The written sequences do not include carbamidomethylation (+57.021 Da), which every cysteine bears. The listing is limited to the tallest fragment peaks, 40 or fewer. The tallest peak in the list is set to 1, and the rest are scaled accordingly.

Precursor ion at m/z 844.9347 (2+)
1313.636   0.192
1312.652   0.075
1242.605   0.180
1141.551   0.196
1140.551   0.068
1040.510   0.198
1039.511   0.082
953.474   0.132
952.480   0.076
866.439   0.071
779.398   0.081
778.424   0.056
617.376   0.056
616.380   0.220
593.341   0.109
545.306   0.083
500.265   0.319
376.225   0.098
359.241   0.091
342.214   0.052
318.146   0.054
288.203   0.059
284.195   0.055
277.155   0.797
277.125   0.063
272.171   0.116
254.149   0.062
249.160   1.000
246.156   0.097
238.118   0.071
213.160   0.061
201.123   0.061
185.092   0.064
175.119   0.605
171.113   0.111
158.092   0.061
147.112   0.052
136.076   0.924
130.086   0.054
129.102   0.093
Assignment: YLVATTSSSGQ(deam)AYIAR
Conf.: 90%
Chemical formula: C74H117N19O26; Calculated monoisotopic mass: 1687.8417 Da; Precursor mass error: +7.8 ppm; Bonds covered: 12 of 15; Precursor neutral mass: 1687.855 Da
Identified fragments:
Y immonium: 136.076
y1-NH3: 158.092
internal-VA: 171.113
y1: 175.119
internal-LV: 213.160
y2: 246.156
a2: 249.160
b2: 277.155
internal-LVA: 284.195
y3-NH3: 342.214
y3: 359.241
b3: 376.225
y5: 593.341
y7: 779.398
y8: 866.439
y9: 953.474
y10: 1040.510
y11: 1141.551
y12: 1242.605
y13: 1313.636

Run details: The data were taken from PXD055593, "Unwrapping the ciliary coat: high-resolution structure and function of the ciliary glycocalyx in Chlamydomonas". Source organism: Chlamydomonas reinhardtii. Sample details: strain: M32; genotype: wild type; material: isolated cilia. Cleavage enzyme: trypsin. Data were collected with HCD fragmentation on Q Exactive HF.